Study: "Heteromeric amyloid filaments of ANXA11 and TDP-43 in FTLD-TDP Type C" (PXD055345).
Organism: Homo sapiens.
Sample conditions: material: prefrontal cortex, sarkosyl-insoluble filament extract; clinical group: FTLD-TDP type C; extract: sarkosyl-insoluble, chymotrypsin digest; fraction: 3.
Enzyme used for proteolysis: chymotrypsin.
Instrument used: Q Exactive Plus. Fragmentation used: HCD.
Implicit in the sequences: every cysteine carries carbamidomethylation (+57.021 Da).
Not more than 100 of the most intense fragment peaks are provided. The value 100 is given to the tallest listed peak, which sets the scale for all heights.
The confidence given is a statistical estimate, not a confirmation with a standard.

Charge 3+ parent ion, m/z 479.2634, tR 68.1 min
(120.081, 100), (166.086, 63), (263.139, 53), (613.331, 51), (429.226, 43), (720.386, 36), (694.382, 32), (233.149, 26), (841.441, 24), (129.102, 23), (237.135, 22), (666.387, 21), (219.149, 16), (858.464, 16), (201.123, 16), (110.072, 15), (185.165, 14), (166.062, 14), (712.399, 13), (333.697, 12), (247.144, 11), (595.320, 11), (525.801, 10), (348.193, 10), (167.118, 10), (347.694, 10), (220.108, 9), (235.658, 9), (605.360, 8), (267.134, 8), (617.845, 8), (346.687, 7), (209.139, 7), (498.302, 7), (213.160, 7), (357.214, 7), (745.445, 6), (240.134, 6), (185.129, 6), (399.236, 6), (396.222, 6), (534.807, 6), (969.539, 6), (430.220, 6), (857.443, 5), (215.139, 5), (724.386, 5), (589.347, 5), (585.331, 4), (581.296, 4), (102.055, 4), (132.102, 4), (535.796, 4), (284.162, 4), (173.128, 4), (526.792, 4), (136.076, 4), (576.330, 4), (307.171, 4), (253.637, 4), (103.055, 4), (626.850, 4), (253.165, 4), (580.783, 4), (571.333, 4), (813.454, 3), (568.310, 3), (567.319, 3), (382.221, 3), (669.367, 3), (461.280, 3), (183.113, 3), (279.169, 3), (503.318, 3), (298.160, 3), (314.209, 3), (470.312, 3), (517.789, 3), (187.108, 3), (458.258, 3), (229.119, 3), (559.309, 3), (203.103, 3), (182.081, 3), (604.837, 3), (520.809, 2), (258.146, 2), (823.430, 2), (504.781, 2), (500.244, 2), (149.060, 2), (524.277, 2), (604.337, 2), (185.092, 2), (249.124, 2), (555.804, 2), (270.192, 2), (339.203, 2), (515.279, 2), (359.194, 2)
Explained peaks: 166.09 [y1], 267.13 [y2], 724.39 [y6], 270.19 [b2], 399.24 [b3], 498.30 [b4], 613.33 [b5], 307.17 [b5²⁺], 712.40 [b6], 841.44 [b7], 969.54 [b8], 534.81 [b9²⁺], 585.33 [b10²⁺], 249.12 [y2-H2O], 253.17 [b2-NH3], 595.32 [b5-H2O], 298.16 [b5-H2O²⁺], 694.38 [b6-H2O], 347.69 [b6-H2O²⁺], 348.19 [b6-NH3²⁺], 823.43 [b7-H2O], 525.80 [b9-H2O²⁺], 576.33 [b10-H2O²⁺], 626.85 [b11-H2O²⁺], 470.31 [a4], 339.20 [VEK-H2O internal], 357.21 [VEK internal], 458.26 [EKVT internal], 500.24 [REVD internal], 102.06 [immonium E], 120.08 [immonium F]
Peptide call: IREVDVEKVTTF, 0.99
PTMs: none
Error: -2.4 ppm
Protein match: Guanine nucleotide-binding protein subunit alpha-11 (GNA11, P29992)
Protein positions: 113-124
Organism: Homo sapiens
Observed mass: 1434.768 Da
Probably mixed in: VHMRGLPF, 2+, precursor 478.76. Ions: 237.14 [b2], 263.14 [y2], 524.28 [b4], 581.30 [b5], 589.35 [y5], 720.39 [y6], 857.44 [y7]